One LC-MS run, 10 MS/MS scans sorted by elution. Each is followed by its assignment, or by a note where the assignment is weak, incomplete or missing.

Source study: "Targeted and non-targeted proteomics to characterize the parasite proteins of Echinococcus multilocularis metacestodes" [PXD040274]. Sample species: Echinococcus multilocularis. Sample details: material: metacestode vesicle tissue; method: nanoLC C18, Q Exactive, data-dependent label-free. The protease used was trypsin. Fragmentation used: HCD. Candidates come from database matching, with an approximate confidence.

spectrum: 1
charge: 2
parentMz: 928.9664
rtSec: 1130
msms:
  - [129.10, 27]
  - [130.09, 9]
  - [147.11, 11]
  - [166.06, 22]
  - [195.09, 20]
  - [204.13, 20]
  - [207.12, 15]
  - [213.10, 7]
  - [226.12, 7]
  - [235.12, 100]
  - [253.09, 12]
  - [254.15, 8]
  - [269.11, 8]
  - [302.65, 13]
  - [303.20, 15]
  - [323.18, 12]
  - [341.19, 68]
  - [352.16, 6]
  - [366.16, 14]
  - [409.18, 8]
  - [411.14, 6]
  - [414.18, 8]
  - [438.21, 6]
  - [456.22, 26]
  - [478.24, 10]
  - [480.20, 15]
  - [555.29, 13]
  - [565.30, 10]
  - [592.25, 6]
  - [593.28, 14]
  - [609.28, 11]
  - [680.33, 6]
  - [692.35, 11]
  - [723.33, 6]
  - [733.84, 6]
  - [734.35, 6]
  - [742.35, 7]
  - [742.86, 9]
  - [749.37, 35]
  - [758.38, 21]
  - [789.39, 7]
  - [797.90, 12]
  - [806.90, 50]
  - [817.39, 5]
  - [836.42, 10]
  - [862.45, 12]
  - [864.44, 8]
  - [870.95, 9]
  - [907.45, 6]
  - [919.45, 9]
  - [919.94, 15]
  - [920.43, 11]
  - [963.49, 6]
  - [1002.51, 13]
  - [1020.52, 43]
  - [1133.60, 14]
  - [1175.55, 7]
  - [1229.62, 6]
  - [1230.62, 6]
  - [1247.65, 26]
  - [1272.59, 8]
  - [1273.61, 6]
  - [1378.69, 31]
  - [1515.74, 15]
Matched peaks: 147.11 -> y1 +K, 204.13 -> y2 +G, 341.19 -> y3 +H, 456.22 -> y4 +D, 555.29 -> y5 +V, 692.35 -> y6 +H, 749.37 -> y7 +G, 862.45 -> y8 +I, 1020.52 -> y10 +GT, 1133.60 -> y11 +I, 1247.65 -> y12 +N, 1378.69 -> y13 +M, 806.90 -> y15^2 +PH, 870.95 -> y16^2 +K, 478.24 -> b4, 609.28 -> b5 +M, 723.33 -> b6 +N, 1515.74 -> b14, 758.38 -> b14^2, 129.10 -> y1-H2O, 130.09 -> y1-NH3, 323.18 -> y3-H2O, 438.21 -> y4-H2O, 1002.51 -> y10-H2O, 1230.62 -> y12-NH3, 797.90 -> y15-H2O^2, 226.12 -> b2-H2O, 592.25 -> b5-NH3, 195.09 -> int GH, 207.12 -> int PH-CO, 235.12 -> int PH, 253.09 -> int DH, 269.11 -> int HM, 352.16 -> int HVD, 366.16 -> int PHM, 409.18 -> int GHVD, 480.20 -> int PHMN, 593.28 -> int PHMNI
Plausible peptides:
1) DKPHMNIGTIGHVDHGK with an M+1 precursor | 0.99
Calculated mass: 1854.9159 Da
Bonds covered: 14 of 16
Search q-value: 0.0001
Neutral mass: 1855.918 Da (M+1 peak)
Residues whose order the peaks leave open: P3-H4, G8-T9

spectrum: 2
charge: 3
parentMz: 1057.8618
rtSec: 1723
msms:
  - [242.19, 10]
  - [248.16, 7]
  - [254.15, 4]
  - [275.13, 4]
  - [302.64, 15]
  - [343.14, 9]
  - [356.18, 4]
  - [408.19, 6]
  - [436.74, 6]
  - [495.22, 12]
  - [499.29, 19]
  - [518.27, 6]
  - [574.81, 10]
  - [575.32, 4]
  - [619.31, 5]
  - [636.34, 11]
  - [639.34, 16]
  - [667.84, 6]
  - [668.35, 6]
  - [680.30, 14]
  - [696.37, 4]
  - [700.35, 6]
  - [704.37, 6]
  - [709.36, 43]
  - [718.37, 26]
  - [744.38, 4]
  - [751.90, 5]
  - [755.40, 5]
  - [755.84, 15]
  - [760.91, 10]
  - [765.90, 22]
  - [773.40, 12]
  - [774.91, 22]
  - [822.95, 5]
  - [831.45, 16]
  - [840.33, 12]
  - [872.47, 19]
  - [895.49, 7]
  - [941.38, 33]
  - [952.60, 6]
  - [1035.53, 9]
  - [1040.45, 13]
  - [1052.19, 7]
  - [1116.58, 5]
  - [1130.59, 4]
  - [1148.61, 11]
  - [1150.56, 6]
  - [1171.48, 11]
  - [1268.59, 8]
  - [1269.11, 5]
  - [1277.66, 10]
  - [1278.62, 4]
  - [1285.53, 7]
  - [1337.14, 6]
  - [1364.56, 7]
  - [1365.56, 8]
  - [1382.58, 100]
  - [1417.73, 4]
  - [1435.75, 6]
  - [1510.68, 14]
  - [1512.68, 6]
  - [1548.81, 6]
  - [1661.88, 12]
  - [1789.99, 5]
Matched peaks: 248.16 -> y2 +TK, 408.19 -> y3 +C[Carbamidomethyl], 495.22 -> y4 +S, 680.30 -> y6 +GQ, 840.33 -> y7 +C[Carbamidomethyl], 941.38 -> y8 +T, 1040.45 -> y9 +V, 1171.48 -> y10 +M, 1285.53 -> y11 +N, 1382.58 -> y12 +P, 1510.68 -> y13 +K, 755.84 -> y13^2, 1150.56 -> y20^2, 1337.14 -> y23^2 +HHV, 499.29 -> b5, 636.34 -> b6 +H, 773.40 -> b7 +H, 872.47 -> b8 +V, 436.74 -> b8^2, 1035.53 -> b9 +Y, 518.27 -> b9^2, 1148.61 -> b10 +L, 574.81 -> b10^2, 1277.66 -> b11 +E, 639.34 -> b11^2, 667.84 -> b12^2 +G, 718.37 -> b13^2 +T, 1548.81 -> b14 +L, 774.91 -> b14^2, 1661.88 -> b15 +L, 831.45 -> b15^2, 1789.99 -> b16 +K, 895.49 -> b16^2, 1364.56 -> y12-H2O, 1365.56 -> y12-NH3, 1417.73 -> b13-H2O, 709.36 -> b13-H2O^2, 765.90 -> b14-H2O^2, 1052.19 -> parent-NH3^3, 242.19 -> int LK, 275.13 -> int HH, 343.14 -> int PNM, 668.35 -> b12^2 M+1
Plausible peptides:
1) KALADHHVYLEGTLLKPNMVTC[Carbamidomethyl]GQSC[Carbamidomethyl]TK | 0.99
Calculated mass: 3170.5675 Da
Error: -1.2 ppm
Bonds covered: 21 of 27
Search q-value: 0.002
Neutral mass: 3170.564 Da
Residues whose order the peaks leave open: K1-D5, G23-Q24, T27-K28

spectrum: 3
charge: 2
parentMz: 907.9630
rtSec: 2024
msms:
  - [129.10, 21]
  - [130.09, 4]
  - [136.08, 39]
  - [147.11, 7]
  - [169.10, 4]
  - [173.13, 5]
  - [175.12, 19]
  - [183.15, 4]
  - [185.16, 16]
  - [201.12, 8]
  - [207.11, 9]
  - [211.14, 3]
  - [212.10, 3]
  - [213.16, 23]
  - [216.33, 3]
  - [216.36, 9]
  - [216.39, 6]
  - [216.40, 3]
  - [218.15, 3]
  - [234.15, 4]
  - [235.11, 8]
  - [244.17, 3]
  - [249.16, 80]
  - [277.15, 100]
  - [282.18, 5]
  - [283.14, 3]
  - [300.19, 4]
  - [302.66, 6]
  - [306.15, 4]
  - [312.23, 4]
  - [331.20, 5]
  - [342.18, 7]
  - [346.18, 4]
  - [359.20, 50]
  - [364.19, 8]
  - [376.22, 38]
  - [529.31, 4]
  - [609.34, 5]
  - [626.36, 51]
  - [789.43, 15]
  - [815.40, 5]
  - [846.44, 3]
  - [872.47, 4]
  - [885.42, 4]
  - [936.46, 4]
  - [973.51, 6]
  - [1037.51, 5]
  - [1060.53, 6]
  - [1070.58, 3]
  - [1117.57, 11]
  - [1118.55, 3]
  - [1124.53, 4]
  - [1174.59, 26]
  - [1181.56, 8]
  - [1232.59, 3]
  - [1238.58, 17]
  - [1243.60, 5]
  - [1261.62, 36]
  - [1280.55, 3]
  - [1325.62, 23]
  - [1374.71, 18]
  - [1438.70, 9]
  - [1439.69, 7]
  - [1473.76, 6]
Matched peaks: 175.12 -> y1 +R, 359.20 -> y3 +PS, 529.31 -> y5 +GL, 626.36 -> y6 +P, 789.43 -> y7 +Y, 936.46 -> y8 +M[Oxidation], 1037.51 -> y9 +T, 1181.56 -> y11 +GS, 1238.58 -> y12 +G, 1325.62 -> y13 +S, 1438.70 -> y14 +L, 277.15 -> b2 +YI, 376.22 -> b3 +V, 342.18 -> y3-NH3, 609.34 -> y6-NH3, 872.47 -> y8-CH4SO, 973.51 -> y9-CH4SO, 1174.59 -> y12-CH4SO, 1261.62 -> y13-CH4SO, 1374.71 -> y14-CH4SO, 249.16 -> a2, 173.13 -> int LS-CO, 183.15 -> int LP-CO, 185.16 -> int IV-CO, 201.12 -> int LS, 211.14 -> int LP, 213.16 -> int IV, 282.18 -> int VLS-H2O, 300.19 -> int VLS, 136.08 -> imm(Y)
Plausible peptides:
1) YIVLSGGSTM[Oxidation]YPGLPSR with an M+1 precursor | 0.99
Calculated mass: 1812.9080 Da
Bonds covered: 12 of 16
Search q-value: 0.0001
Neutral mass: 1813.911 Da (M+1 peak)
Residues whose order the peaks leave open: Y1-I2, G7-S8, G13-L14, P15-S16

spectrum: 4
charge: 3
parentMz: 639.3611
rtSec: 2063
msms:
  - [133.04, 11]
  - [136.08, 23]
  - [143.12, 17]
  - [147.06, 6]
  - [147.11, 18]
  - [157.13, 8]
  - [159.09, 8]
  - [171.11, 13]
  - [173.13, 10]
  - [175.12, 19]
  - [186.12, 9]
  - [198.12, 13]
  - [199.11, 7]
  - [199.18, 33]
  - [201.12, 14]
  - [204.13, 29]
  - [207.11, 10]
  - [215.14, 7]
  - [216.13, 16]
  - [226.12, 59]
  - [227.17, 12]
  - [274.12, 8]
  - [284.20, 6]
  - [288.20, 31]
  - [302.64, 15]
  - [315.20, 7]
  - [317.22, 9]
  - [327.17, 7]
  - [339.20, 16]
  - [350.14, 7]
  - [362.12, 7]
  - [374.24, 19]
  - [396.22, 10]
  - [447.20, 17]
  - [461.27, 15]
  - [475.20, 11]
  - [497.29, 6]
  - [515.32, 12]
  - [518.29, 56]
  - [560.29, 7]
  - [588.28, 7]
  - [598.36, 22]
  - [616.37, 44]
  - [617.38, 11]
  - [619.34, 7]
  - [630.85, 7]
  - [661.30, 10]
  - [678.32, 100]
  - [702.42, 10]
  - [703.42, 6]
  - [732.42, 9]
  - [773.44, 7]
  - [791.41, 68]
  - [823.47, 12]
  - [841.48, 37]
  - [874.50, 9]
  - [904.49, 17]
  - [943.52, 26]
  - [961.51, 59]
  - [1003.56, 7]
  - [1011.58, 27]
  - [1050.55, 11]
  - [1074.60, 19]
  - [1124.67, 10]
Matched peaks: 147.11 -> y1 +K, 204.13 -> y2 +G, 317.22 -> y3 +L, 374.24 -> y4 +G, 461.27 -> y5 +S, 518.29 -> y6 +G, 678.32 -> y7 +C[Carbamidomethyl], 791.41 -> y8 +I, 904.49 -> y9 +I, 961.51 -> y10 +G, 1074.60 -> y11 +I, 216.13 -> b2 +SK, 315.20 -> b3 +V, 515.32 -> b5 +SL, 616.37 -> b6 +T, 841.48 -> b8 +PQ, 1011.58 -> b10 +IG, 1124.67 -> b11 +I, 186.12 -> y2-H2O, 661.30 -> y7-NH3, 198.12 -> b2-H2O, 199.11 -> b2-NH3, 598.36 -> b6-H2O, 823.47 -> b8-H2O, 497.29 -> b10-H2O^2, 143.12 -> int IG-CO, 171.11 -> int IG, 173.13 -> int SL-CO, 199.18 -> int II-CO, 201.12 -> int SL, 215.14 -> int LT, 226.12 -> int PQ, 227.17 -> int II, 274.12 -> int IC[Carbamidomethyl], 284.20 -> int IGI, 327.17 -> int TPQ, 339.20 -> int PQI, 362.12 -> int C[Carbamidomethyl]GSG, 133.04 -> imm(C(cam))
Plausible peptides:
1) SKVSLTPQIGIIC[Carbamidomethyl]GSGLGK with an M+1 precursor | 0.99
Calculated mass: 1914.0608 Da
Bonds covered: 15 of 18
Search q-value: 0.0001
Neutral mass: 1915.061 Da (M+1 peak)
Residues whose order the peaks leave open: S1-K2, S4-L5, P7-Q8

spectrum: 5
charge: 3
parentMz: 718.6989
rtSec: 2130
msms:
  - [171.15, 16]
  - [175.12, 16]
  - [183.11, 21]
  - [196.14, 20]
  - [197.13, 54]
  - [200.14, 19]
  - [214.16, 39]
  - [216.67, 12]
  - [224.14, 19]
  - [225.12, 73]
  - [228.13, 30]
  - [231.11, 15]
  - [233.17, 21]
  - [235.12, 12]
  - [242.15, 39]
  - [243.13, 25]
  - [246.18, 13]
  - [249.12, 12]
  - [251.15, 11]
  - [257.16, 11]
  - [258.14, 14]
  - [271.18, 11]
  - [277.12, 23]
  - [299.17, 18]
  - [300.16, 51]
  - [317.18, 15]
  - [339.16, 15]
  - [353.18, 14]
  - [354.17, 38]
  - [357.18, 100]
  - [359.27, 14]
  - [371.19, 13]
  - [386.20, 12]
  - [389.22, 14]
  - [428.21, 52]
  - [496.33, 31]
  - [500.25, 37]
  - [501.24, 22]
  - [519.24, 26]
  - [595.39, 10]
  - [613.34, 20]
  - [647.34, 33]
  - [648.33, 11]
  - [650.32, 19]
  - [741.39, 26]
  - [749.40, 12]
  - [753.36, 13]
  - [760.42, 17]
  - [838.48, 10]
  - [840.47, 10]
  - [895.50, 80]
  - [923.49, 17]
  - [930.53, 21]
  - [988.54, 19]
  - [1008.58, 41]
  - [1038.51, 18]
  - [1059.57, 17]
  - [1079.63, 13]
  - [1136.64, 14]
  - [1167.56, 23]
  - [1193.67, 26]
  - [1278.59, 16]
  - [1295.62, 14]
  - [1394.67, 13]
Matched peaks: 519.24 -> y4, 647.34 -> y5 +K, 760.42 -> y6 +I, 923.49 -> y7 +Y, 1038.51 -> y8 +D, 1167.56 -> y9 +E, 1295.62 -> y10 +Q, 1394.67 -> y11 +V, 242.15 -> b2 +QL, 371.19 -> b3 +E, 257.16 -> y2-H2O, 258.14 -> y2-NH3, 386.20 -> y3-H2O, 1278.59 -> y10-NH3, 753.36 -> y12-NH3^2, 224.14 -> b2-H2O, 225.12 -> b2-NH3, 353.18 -> b3-H2O, 354.17 -> b3-NH3, 500.25 -> b4-H2O, 501.24 -> b4-NH3, 613.34 -> b5-H2O, 741.39 -> b6-H2O, 840.47 -> b7-H2O, 214.16 -> a2, 357.18 -> int VQE, 389.22 -> int FIQ
Plausible peptides:
1) QLEFIQVQEDYIKDEQK with an M+1 precursor | 0.99
Calculated mass: 2152.0688 Da
Bonds covered: 10 of 16
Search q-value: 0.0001
Neutral mass: 2153.075 Da (M+1 peak)
Residues whose order the peaks leave open: Q1-L2, F4-Q6, D14-K17

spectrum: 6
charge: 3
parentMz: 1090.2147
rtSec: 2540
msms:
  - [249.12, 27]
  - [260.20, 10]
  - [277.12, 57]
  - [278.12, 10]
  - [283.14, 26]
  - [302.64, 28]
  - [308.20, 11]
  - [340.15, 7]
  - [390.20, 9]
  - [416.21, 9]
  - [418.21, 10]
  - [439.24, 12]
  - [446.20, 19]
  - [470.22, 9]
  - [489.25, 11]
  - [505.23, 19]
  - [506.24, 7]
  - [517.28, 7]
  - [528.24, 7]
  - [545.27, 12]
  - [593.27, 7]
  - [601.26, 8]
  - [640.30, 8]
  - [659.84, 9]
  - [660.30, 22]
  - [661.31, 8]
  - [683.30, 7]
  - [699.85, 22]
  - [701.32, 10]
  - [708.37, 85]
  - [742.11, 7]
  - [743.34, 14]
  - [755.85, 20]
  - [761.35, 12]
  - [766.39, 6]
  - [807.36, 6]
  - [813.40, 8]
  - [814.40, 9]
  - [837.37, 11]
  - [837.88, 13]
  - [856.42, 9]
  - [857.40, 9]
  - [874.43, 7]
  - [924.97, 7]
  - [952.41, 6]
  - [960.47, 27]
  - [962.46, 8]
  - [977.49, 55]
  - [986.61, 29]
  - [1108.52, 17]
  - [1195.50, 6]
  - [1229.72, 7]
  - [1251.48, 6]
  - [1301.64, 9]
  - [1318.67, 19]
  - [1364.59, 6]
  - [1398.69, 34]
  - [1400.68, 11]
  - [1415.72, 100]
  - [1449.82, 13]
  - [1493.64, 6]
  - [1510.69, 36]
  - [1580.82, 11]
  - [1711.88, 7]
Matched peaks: 766.39 -> y7, 977.49 -> y9 +PN, 489.25 -> y9^2, 1108.52 -> y10 +M, 1318.67 -> y12 +PI, 659.84 -> y12^2, 1415.72 -> y13 +P, 708.37 -> y13^2, 416.21 -> b4, 661.31 -> b7 +GST, 1301.64 -> y12-NH3, 1398.69 -> y13-NH3, 699.85 -> y13-NH3^2, 701.32 -> b8-NH3, 813.40 -> b9-H2O, 814.40 -> b9-NH3, 960.47 -> b10-H2O, 283.14 -> int PAN, 308.20 -> int LPP, 439.24 -> int PPIM, 446.20 -> int PANY, 545.27 -> int PANYV, 660.30 -> int PANYVD
Plausible peptides:
1) ISNTGSTGLFPANYVDTLPPIMPNAAHRPTN with an M+2 precursor | 0.55
Neutral mass: 3267.622 Da (M+2 peak)

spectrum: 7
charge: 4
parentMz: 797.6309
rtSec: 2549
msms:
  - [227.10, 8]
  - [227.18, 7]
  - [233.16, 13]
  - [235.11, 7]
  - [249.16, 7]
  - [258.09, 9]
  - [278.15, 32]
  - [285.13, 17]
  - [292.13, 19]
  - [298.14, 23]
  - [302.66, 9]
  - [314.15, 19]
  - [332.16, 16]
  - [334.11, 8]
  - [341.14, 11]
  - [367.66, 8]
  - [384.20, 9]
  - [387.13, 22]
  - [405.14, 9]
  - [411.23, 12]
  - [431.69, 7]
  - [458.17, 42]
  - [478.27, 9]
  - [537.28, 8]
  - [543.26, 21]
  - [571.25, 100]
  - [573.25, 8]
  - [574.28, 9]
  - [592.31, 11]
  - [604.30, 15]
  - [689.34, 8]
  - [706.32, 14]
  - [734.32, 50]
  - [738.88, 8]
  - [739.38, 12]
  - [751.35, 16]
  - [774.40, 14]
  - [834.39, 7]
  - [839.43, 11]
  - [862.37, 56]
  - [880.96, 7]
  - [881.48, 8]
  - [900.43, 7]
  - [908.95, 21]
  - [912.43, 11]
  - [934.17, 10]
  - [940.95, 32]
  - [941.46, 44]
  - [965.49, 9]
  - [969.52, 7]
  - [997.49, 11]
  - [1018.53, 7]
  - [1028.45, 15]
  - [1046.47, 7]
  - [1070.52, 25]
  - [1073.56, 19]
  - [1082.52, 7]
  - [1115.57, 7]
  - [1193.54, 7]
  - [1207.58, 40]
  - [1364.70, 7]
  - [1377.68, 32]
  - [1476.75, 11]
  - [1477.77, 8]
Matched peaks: 278.15 -> y2 +MK, 478.27 -> y4 +SI, 592.31 -> y5 +N, 739.38 -> y6 +F, 1070.52 -> y9 +ETT, 1207.58 -> y10 +H, 604.30 -> y10^2, 1377.68 -> y12 +GI, 689.34 -> y12^2, 1476.75 -> y13 +V, 738.88 -> y13^2, 774.40 -> y14^2 +A, 912.43 -> y16^2 +M[Oxidation]E, 940.95 -> y17^2 +G, 997.49 -> y18^2 +L, 258.09 -> b2 +C[Carbamidomethyl]P, 387.13 -> b3 +E, 458.17 -> b4 +A, 571.25 -> b5 +L, 734.32 -> b6 +Y, 862.37 -> b7 +Q, 1046.47 -> b9 +PS, 1193.54 -> b10 +F, 908.95 -> y17-CH4SO^2, 965.49 -> y18-CH4SO^2, 1028.45 -> b9-H2O, 543.26 -> a5, 706.32 -> a6, 834.39 -> a7, 227.10 -> int PE, 235.11 -> int SF, 292.13 -> int YQ, 298.14 -> int PEA, 314.15 -> int PSF-H2O, 332.16 -> int PSF, 334.11 -> int GM[Oxidation]E, 405.14 -> int GM[Oxidation]EA, 411.23 -> int PEAL, 574.28 -> int PEALY, 941.46 -> y17^2 M+1
Plausible peptides:
1) C[Carbamidomethyl]PEALYQPSFLGM[Oxidation]EAVGIHETTFNSIMK with an M+1 precursor | 0.98
Calculated mass: 3185.4872 Da
Bonds covered: 19 of 27
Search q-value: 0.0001
Neutral mass: 3186.494 Da (M+1 peak)
Residues whose order the peaks leave open: C1-P2, P8-S9, M13-E14, G17-I18, E20-T22, S25-I26, M27-K28

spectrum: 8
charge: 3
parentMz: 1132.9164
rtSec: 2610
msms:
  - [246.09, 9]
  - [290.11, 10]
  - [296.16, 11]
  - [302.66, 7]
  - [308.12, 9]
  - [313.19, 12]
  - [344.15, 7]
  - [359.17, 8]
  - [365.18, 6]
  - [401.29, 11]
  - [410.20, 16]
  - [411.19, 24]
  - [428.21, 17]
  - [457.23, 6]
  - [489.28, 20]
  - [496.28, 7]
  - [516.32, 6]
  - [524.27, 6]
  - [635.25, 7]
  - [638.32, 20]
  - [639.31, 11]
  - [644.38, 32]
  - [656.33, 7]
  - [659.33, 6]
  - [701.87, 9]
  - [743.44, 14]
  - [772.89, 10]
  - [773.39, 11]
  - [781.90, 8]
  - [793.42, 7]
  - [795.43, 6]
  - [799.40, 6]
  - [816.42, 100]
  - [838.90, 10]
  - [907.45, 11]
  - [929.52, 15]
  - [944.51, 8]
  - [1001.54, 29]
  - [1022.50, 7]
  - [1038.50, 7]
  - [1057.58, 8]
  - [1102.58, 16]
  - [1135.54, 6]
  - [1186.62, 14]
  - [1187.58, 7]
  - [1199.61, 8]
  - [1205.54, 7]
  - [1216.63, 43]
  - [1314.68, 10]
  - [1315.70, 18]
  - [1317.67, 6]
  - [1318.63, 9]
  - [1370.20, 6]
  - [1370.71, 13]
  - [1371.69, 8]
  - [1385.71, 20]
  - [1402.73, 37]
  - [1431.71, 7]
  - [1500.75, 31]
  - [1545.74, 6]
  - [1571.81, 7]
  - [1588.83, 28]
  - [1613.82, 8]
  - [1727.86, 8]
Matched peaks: 489.28 -> y4, 816.42 -> y7 +PTE, 944.51 -> y8 +K, 1001.54 -> y9 +G, 1102.58 -> y10 +T, 1216.63 -> y11 +N, 1315.70 -> y12 +V, 1402.73 -> y13 +S, 701.87 -> y13^2, 1588.83 -> y15 +SV, 313.19 -> b3 +QAL, 428.21 -> b4 +D, 656.33 -> b6 +ID, 1135.54 -> b11, 781.90 -> b15^2, 799.40 -> y7-NH3, 1199.61 -> y11-NH3, 1385.71 -> y13-NH3, 1571.81 -> y15-NH3, 296.16 -> b3-NH3, 410.20 -> b4-H2O, 411.19 -> b4-NH3, 524.27 -> b5-NH3, 638.32 -> b6-H2O, 1205.54 -> b12-NH3, 1318.63 -> b13-NH3, 659.33 -> b13-H2O^2, 1431.71 -> b14-NH3, 1545.74 -> b15-NH3, 772.89 -> b15-H2O^2, 838.90 -> b16-NH3^2, 246.09 -> int NM, 344.15 -> int DID, 359.17 -> int LNM, 457.23 -> int LDID, 773.39 -> b15-H2O^2 M+1
Plausible peptides:
1) QALDIDPSHSASLLNMISVSVNTGKPTESLNR with an M+2 precursor | 0.90
Calculated mass: 3393.7198 Da
Bonds covered: 14 of 31
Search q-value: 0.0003
Neutral mass: 3395.727 Da (M+2 peak)
Residues whose order the peaks leave open: Q1-L3, I5-D6, P7-A11, S12-N15, M16-I17, S18-V19, P26-E28, S29-R32

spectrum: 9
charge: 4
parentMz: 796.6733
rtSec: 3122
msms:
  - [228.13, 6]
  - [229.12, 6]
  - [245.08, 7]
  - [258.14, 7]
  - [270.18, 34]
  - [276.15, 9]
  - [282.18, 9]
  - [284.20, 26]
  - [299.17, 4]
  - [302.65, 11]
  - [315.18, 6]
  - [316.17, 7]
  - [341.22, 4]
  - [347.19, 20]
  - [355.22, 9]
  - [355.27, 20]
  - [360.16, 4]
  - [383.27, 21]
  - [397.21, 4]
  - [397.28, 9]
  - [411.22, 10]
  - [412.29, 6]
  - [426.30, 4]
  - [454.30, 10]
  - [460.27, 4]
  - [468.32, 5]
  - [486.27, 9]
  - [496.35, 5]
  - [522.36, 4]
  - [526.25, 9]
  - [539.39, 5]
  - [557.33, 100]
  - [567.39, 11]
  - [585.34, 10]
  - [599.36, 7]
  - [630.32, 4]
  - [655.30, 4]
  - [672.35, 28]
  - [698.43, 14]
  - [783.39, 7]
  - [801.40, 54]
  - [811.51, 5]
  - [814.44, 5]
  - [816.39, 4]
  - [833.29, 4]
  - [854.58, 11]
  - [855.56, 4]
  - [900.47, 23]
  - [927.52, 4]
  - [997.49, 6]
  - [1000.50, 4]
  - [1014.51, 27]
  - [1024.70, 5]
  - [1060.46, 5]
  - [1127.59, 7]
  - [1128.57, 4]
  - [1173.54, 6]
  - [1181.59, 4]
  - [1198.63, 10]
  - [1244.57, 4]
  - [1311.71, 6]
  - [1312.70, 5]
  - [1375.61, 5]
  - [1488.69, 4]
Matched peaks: 276.15 -> y2 +EK, 347.19 -> y3 +A, 460.27 -> y4 +L, 557.33 -> y5 +P, 672.35 -> y6 +D, 801.40 -> y7 +E, 900.47 -> y8 +V, 1014.51 -> y9 +N, 1127.59 -> y10 +I, 1198.63 -> y11 +A, 1311.71 -> y12 +I, 1128.57 -> y20^2, 270.18 -> b3 +VLG, 383.27 -> b4 +I, 496.35 -> b5 +L, 567.39 -> b6 +A, 698.43 -> b7 +M, 811.51 -> b8 +I, 258.14 -> y2-H2O, 783.39 -> y7-H2O, 997.49 -> y9-NH3, 1181.59 -> y11-NH3, 539.39 -> a6, 228.13 -> int IN, 229.12 -> int ID, 245.08 -> int DE, 282.18 -> int PLA, 284.20 -> int LGI, 299.17 -> int AIN, 315.18 -> int WK, 316.17 -> int LAM, 360.16 -> int MID, 397.21 -> int DPLA, 397.28 -> int LGIL, 411.22 -> int PLAE, 412.29 -> int KVIA
Plausible peptides:
1) VLGILAMIDEGETDWKVIAINVEDPLAEK with an M+2 precursor | 0.99
Calculated mass: 3180.6628 Da
Bonds covered: 18 of 28
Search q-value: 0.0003
Neutral mass: 3182.664 Da (M+2 peak)
Residues whose order the peaks leave open: V1-G3, E10-V17, E28-K29

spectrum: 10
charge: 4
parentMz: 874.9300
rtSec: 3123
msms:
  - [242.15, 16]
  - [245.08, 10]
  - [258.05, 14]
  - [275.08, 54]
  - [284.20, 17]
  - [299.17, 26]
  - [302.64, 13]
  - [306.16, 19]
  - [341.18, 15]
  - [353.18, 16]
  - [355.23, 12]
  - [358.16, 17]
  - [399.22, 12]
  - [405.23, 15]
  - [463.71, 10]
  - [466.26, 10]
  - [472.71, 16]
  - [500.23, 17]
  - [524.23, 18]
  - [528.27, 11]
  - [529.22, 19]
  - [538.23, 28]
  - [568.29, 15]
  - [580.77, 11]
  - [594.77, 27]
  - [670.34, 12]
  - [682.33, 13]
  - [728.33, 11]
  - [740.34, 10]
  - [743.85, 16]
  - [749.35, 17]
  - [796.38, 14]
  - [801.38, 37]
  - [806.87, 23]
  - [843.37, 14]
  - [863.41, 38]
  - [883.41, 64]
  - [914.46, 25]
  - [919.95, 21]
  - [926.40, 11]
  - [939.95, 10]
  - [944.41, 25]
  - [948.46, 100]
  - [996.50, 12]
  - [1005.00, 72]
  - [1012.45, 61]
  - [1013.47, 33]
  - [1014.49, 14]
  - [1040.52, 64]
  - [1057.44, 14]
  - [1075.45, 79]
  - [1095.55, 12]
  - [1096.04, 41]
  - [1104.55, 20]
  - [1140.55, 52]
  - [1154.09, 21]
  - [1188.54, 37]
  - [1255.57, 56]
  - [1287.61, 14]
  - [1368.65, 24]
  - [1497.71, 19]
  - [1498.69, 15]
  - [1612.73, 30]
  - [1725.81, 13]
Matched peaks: 306.16 -> y2 +MR, 405.23 -> y3 +V, 568.29 -> y4 +Y, 682.33 -> y5 +N, 796.38 -> y6 +N, 883.41 -> y7 +S, 1012.45 -> y8 +E, 1140.55 -> y9 +K, 1255.57 -> y10 +D, 1368.65 -> y11 +L, 1497.71 -> y12 +E, 749.35 -> y12^2, 1612.73 -> y13 +D, 806.87 -> y13^2, 1725.81 -> y14 +L, 863.41 -> y14^2, 919.95 -> y15^2 +L, 948.46 -> y16^2 +G, 1005.00 -> y17^2 +I, 670.34 -> y17^3, 1040.52 -> y18^2 +A, 1104.55 -> y19^2 +Q, 1154.09 -> y20^2 +V, 275.08 -> b2 +C[Carbamidomethyl]N, 728.33 -> b6, 843.37 -> b7 +D, 944.41 -> b8 +T, 472.71 -> b8^2, 1075.45 -> b9 +M, 538.23 -> b9^2, 1188.54 -> b10 +I, 594.77 -> b10^2, 1287.61 -> b11 +V, 743.85 -> b13^2 +QA, 740.34 -> y12-H2O^2, 939.95 -> y16-NH3^2, 996.50 -> y17-NH3^2, 1095.55 -> y19-H2O^2, 1096.04 -> y19-NH3^2, 258.05 -> b2-NH3, 926.40 -> b8-H2O, 463.71 -> b8-H2O^2, 1057.44 -> b9-H2O, 529.22 -> b9-H2O^2, 242.15 -> int AIG, 245.08 -> int DE, 284.20 -> int IGL, 299.17 -> int VQA, 341.18 -> int PDK, 355.23 -> int AIGL, 358.16 -> int LDE, 399.22 -> int GLLD
Plausible peptides:
1) C[Carbamidomethyl]NPDKIDTMIVQAIGLLDELDKESNNYVMR with an M+2 precursor | 0.99
Calculated mass: 3493.6891 Da
Bonds covered: 24 of 29
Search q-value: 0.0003
Neutral mass: 3495.691 Da (M+2 peak)
Residues whose order the peaks leave open: C1-N2, P3-I6, M29-R30